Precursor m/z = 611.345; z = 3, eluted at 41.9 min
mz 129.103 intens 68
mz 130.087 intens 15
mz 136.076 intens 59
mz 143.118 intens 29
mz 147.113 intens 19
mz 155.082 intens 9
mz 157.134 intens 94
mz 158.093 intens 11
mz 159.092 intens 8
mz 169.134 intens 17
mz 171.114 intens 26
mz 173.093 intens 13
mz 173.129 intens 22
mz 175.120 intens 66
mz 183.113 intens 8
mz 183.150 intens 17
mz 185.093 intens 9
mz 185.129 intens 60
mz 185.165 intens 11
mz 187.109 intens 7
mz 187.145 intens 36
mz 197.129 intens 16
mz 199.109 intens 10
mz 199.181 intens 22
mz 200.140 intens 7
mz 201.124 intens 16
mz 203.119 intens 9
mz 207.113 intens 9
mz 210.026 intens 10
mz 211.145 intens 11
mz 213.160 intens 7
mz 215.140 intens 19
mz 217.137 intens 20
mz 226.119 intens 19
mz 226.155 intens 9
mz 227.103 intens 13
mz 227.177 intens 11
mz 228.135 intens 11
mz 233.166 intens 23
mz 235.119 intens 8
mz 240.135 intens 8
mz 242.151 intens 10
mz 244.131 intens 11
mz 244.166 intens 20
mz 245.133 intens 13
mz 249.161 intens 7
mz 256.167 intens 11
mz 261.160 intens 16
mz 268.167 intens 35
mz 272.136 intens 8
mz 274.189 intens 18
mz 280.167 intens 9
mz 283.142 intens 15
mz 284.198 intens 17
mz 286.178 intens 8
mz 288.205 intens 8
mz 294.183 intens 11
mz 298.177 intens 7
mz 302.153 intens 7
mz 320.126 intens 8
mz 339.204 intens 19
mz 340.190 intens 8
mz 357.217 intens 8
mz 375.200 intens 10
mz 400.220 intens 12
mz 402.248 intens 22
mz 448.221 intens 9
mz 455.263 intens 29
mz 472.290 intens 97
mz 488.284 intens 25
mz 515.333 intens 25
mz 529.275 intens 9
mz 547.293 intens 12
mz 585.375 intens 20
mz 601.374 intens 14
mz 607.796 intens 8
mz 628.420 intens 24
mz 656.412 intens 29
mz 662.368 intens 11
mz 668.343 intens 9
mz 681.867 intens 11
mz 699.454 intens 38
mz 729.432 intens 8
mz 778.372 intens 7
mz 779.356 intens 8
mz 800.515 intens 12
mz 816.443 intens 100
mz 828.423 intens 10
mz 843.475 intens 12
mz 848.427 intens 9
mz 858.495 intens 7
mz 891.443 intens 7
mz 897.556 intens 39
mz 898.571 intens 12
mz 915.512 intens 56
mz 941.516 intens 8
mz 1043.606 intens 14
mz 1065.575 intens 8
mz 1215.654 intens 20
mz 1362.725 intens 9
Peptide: AIATLFGDKVC[Carbamidomethyl]AIPSLR (confidence 0.99)
Elemental formula: C82H138N22O23S
Theoretical neutral mass: 1831.0026 Da
Backbone bonds with an ion: 13 of 16
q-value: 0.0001
Source protein: Albumin (ALB, Q6WDN9)
Location: 89-105
Organism: Cavia porcellus
Measured neutral mass: 1831.013 Da
Order not fixed by the main ion series: A1-I2, G7-D8, P14-S15
Marked peaks: 157.134 (a(2)) | 158.093 (y(1)-NH3) | 175.120 (y(1)) | 185.129 (b(2)) | 228.135 (y(4)-NH3++) | 256.167 (b(3)) | 268.167 (internal IAT-H2O) | 280.167 (internal IPS-H2O) | 286.178 (internal IAT) | 288.205 (y(2)) | 298.177 (internal IPS) | 320.126 (internal FGD) | 339.204 (b(4)-H2O) | 357.217 (b(4)) | 400.220 (internal GDKV) | 448.221 (internal FGDK) | 455.263 (y(4)-NH3) | 472.290 (y(4)) | 585.375 (y(5)) | 656.412 (y(6)) | 681.867 (y(12)++) | 816.443 (y(7)) | 915.512 (y(8)) | 1043.606 (y(9)) | 1215.654 (y(11)) | 1362.725 (y(12))

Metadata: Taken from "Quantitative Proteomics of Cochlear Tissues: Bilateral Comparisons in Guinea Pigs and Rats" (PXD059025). Organisms in this study: Rattus norvegicus and Cavia porcellus. Sample details: run type: fraction series; material: cochlea (whole tissue); health: healthy; extract: SDS-PAGE in-gel trypsin digest; fraction: gel slice 4. The peptides result from digestion with trypsin. Instrument: Q Exactive, HCD.